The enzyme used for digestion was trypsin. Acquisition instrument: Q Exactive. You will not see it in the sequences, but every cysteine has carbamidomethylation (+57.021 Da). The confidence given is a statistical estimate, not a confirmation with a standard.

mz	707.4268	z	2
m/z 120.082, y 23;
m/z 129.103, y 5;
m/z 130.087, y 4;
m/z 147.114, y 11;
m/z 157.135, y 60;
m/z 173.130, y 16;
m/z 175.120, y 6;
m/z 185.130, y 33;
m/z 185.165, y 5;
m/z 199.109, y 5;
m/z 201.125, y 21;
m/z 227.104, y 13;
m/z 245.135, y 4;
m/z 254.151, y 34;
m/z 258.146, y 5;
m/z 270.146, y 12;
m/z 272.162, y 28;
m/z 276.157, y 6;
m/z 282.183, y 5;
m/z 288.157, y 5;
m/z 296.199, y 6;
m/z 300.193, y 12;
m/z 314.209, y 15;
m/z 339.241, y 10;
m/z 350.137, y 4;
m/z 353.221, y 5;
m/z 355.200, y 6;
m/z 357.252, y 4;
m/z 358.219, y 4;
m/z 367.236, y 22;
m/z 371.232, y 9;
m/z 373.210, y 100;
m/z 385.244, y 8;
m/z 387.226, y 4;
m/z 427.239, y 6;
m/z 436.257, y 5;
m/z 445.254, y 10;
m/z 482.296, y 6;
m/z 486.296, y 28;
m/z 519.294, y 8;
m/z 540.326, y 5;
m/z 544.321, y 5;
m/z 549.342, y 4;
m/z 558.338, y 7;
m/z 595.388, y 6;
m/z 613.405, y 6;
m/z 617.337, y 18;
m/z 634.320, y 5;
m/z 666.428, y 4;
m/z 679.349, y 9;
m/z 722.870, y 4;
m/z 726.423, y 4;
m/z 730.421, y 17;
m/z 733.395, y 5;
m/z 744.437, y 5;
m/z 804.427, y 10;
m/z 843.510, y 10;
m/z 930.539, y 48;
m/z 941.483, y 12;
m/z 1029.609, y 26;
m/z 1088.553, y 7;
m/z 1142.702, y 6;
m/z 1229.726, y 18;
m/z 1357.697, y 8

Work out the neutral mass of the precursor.
1412.839 Da, calculated as (m/z − 1.00728) × 2.

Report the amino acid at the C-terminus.
Lysine, symbol K.

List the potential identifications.
AISLVSLLMLPEK
ID confidence: 99%

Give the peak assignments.
y(3) 373.210, a(2) 157.135, y(8) 930.539, b(3)-H2O 254.151, b(2) 185.130, b(3) 272.162, y(4) 486.296, y(9) 1029.609, b(4)-H2O 367.236, internal IS 201.125, y(11) 1229.726, y(5) 617.337, y(6) 730.421, internal IS-CO 173.130, internal ISL 314.209, internal PE 227.104, internal SLV 300.193, y(1) 147.114, y(7) 843.510, internal SLLM 445.254, b(4) 385.244, y(10) 1142.702, internal ISL-H2O 296.199, y(2) 276.157, y(3)-H2O 355.200, internal PE-CO 199.109, internal SLV-H2O 282.183, y(1)-H2O 129.103, y(2)-H2O 258.146, a(4) 357.252, b(7)-H2O 666.428, internal LM 245.135, internal LLM 358.219, internal SLVS 387.226, y(1)-NH3 130.087

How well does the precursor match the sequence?
The deviation from the calculated m/z of 707.4229 is +5.5 ppm.

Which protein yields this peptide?
Probable beta-D-xylosidase 6 (BXL6, Q9LXA8), residues 53 to 65.